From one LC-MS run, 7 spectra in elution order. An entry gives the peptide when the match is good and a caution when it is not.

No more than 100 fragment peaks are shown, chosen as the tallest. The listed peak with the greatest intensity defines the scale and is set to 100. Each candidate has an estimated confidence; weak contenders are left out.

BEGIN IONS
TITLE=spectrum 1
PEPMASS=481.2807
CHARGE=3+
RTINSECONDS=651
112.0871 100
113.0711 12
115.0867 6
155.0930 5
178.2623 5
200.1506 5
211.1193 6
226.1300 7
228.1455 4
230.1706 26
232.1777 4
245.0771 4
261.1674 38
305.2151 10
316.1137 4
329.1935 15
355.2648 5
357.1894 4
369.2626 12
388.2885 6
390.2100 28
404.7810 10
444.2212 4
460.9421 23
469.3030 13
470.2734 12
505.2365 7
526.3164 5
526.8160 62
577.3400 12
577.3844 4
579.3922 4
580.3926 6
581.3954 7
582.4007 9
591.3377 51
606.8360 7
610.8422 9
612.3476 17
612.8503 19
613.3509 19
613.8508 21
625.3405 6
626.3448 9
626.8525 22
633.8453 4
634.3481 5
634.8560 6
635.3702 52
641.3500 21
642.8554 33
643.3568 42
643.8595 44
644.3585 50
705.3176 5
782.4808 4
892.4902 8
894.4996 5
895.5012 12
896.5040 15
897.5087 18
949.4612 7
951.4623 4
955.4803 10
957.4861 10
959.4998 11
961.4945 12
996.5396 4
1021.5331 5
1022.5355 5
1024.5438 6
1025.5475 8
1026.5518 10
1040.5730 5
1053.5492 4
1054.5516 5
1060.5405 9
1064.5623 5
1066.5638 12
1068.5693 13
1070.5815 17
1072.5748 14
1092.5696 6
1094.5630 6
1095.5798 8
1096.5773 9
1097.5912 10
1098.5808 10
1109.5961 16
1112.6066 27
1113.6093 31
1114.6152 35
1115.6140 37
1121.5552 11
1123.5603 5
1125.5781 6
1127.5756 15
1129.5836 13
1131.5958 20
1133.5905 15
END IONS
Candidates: unassigned

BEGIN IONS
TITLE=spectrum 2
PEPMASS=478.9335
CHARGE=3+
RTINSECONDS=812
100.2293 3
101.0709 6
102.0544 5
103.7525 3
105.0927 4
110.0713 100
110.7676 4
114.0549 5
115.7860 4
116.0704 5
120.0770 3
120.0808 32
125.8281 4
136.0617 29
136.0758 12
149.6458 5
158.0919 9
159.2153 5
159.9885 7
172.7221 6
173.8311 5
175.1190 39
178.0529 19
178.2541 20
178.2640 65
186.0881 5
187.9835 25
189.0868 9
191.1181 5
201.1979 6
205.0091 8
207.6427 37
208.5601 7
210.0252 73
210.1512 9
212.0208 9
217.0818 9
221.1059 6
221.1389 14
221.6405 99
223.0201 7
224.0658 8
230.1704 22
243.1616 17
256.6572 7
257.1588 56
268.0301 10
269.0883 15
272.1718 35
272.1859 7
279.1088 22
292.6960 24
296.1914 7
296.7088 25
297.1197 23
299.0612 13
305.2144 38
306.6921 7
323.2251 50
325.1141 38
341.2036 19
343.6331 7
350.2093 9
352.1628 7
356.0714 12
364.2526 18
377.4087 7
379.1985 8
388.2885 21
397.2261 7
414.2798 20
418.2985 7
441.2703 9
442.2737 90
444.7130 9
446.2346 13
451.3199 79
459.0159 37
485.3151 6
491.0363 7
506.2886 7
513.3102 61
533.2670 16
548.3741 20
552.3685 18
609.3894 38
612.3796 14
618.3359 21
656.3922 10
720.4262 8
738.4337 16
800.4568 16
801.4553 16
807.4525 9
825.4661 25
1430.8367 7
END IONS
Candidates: unknown

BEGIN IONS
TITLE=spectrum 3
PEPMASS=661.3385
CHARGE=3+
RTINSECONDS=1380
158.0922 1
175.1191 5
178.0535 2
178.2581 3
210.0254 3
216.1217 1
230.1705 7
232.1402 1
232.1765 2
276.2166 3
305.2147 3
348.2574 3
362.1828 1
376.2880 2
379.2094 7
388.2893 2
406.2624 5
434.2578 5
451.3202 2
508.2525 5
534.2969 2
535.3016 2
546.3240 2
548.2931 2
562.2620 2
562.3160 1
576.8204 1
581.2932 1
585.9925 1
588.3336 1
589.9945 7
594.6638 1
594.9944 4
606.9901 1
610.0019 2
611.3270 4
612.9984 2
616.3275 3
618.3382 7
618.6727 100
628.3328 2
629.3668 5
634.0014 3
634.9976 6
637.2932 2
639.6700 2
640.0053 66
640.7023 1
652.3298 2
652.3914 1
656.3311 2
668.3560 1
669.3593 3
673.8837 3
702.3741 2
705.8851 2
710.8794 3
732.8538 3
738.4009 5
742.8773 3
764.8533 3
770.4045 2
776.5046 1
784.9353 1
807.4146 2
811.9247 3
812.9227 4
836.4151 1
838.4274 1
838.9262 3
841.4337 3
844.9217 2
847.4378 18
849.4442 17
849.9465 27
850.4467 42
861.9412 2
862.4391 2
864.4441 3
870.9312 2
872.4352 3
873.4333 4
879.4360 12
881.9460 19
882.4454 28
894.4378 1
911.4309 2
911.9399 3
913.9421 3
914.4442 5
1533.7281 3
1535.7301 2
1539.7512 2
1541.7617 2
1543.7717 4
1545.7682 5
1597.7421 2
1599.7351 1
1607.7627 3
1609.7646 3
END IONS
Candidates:
- (tmtpro)-EM(ox)ANM(ox)K(tmtpro)EEFGR - 90%
Monoisotopic mass: 1980.9894 Da | Bonds covered: 9 of 10 | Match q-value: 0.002 | Taxon: Mus musculus
What each peak is: 175.12: y(1), 232.14: y(2), 379.21: y(3), 508.25: y(4), 637.29: y(5), 535.30: y(6)(2+), 434.26: b(1), 581.29: b(2), 652.33: b(3), 158.09: y(1)-17, 362.18: y(3)-17, 588.33: b(3)-64, 702.37: b(4)-64, 406.26: a(1), 640.01: prec-64(3+), 305.21: cleaved tag

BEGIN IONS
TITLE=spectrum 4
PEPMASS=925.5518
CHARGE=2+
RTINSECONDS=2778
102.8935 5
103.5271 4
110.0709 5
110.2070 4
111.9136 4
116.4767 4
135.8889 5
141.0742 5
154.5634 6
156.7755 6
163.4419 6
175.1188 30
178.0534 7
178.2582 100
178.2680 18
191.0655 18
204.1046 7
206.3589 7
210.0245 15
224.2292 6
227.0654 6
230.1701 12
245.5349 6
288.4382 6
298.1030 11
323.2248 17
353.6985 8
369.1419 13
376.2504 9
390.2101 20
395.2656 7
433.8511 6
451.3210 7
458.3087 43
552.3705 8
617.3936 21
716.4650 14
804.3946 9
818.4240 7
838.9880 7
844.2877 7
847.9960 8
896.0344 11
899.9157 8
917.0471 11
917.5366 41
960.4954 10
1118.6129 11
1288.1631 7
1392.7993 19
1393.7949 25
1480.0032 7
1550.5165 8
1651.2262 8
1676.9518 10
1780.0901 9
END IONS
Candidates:
- (tmtpro)-AAVAVPNRPPDAVLR - 90%
Monoisotopic mass: 1849.0859 Da | Bonds covered: 5 of 14 | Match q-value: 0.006 | Taxon: Mus musculus
What each peak is: 175.12: y(1), 458.31: y(4), 376.25: b(1), 617.39: b(4), 716.47: b(5), 1392.80: b(11), 917.05: prec-17(2+), 1393.79: b(11) 13C

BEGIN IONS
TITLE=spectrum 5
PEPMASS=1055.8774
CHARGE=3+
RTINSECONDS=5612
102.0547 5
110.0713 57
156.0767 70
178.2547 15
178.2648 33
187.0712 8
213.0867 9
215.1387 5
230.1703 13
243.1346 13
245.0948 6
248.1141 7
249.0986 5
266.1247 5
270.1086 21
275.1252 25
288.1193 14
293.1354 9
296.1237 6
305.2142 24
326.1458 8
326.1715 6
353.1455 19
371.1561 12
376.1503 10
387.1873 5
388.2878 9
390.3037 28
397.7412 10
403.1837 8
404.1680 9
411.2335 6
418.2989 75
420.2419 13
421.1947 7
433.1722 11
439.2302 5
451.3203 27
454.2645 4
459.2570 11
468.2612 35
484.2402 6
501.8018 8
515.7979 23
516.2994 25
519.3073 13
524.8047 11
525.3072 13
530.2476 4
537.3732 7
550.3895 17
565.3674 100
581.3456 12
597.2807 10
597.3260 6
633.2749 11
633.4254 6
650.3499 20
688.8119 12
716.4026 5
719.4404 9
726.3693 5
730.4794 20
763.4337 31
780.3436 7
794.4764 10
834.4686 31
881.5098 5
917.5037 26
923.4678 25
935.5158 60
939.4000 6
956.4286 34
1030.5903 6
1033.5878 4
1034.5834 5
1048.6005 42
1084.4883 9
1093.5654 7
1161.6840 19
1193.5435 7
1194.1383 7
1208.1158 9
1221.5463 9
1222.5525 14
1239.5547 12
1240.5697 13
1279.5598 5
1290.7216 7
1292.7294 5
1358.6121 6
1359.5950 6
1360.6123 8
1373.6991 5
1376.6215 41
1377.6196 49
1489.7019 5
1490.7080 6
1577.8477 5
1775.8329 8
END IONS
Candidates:
- (tmtpro)-IFPGDTILETGEVIPPMRDFPDQHH - 99%
Monoisotopic mass: 3164.5926 Da | Bonds covered: 17 of 24 | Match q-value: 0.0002 | Taxon: Mus musculus
What each peak is: 156.08: y(1), 293.14: y(2), 421.19: y(3), 633.27: y(5), 780.34: y(6), 1279.56: y(10), 1376.62: y(11), 688.81: y(11)(2+), 1489.70: y(12), 418.30: b(1), 565.37: b(2), 719.44: b(4), 834.47: b(5), 935.52: b(6), 1048.60: b(7), 1161.68: b(8), 1290.72: b(9), 1577.85: b(12), 275.13: y(2)-18, 403.18: y(3)-18, 404.17: y(3)-17, 1358.61: y(11)-18, 1359.60: y(11)-17, 917.50: b(6)-18, 1030.59: b(7)-18, 390.30: a(1), 537.37: a(2), 187.07: internal GE, 213.09: internal PD, 215.14: internal TI, 243.13: internal LE, 266.12: internal QH, 270.11: internal PGD, 288.12: internal ETG, 371.16: internal PGDT, 387.19: internal GDTI, 484.24: internal PGDTI, 597.28: internal PPMRD, 597.33: internal PGDTIL, 102.05: E immonium, 110.07: H immonium, 305.21: cleaved tag, 1377.62: y(11) 13C, 1490.71: y(12) 13C

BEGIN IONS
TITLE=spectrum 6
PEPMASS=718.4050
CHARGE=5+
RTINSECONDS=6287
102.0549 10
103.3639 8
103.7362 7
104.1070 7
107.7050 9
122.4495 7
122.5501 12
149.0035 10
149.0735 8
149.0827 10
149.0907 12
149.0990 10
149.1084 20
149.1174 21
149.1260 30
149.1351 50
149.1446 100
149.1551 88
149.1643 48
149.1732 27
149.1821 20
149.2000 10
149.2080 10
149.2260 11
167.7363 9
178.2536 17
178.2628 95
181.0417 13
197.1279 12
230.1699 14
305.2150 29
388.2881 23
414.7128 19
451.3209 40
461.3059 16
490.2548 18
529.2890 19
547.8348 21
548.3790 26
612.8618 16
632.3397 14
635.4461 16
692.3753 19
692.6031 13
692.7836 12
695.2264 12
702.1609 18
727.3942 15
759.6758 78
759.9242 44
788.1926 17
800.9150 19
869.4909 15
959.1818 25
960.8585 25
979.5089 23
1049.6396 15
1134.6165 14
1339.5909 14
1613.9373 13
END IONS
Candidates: none found

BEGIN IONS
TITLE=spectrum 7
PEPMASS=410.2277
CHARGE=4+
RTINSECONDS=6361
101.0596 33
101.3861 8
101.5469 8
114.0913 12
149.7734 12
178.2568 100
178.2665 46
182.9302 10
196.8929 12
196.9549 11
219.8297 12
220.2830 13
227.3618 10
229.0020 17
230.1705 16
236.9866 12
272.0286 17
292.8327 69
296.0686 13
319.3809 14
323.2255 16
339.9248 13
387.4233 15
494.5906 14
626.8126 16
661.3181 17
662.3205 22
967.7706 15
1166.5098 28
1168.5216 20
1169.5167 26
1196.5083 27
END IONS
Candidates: unknown

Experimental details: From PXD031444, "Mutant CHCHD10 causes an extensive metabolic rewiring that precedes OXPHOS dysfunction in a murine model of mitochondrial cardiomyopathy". Sample: Mus musculus. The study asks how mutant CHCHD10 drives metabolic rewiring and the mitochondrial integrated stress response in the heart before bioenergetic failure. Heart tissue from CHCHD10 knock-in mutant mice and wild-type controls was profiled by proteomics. Experimental condition: material: heart. enzyme=trypsin. MS instrument: Orbitrap Fusion Lumos | fragmentation: HCD.